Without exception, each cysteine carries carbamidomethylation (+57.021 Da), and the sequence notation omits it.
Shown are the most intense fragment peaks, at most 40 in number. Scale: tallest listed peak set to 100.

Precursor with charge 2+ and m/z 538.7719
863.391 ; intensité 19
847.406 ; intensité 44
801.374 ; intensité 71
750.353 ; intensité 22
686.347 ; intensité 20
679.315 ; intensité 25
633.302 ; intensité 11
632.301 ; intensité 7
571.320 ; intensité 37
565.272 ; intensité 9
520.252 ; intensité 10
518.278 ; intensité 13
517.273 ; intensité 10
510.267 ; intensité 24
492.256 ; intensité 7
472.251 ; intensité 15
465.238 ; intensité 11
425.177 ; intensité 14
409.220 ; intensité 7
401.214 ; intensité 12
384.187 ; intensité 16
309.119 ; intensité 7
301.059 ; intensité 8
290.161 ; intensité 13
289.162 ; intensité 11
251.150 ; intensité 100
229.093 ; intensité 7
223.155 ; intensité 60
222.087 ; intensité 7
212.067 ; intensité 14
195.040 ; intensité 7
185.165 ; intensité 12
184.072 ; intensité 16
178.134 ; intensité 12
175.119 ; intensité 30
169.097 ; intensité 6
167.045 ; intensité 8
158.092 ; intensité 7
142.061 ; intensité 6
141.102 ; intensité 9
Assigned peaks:
175.12  y1
401.21  y3
472.25  y4
571.32  y5
686.35  y6
801.37  y7
465.24  y8^2+
158.09  y1-NH3
384.19  y3-NH3
Possible sequences:
- FKDDVAPER: 99%
Mods: none
Chemical formula: C47H73N13O16
Calculated monoisotopic mass: 1075.5298 Da
Error: -0.5 ppm
Backbone bonds with an ion: 7 of 8
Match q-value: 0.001
Measured neutral mass: 1075.529 Da

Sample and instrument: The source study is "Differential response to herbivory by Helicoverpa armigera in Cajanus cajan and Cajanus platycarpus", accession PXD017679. Derived from Cajanus cajan. The sample: material: leaf. Cleaved with trypsin. Analysis was carried out on Q Exactive HF.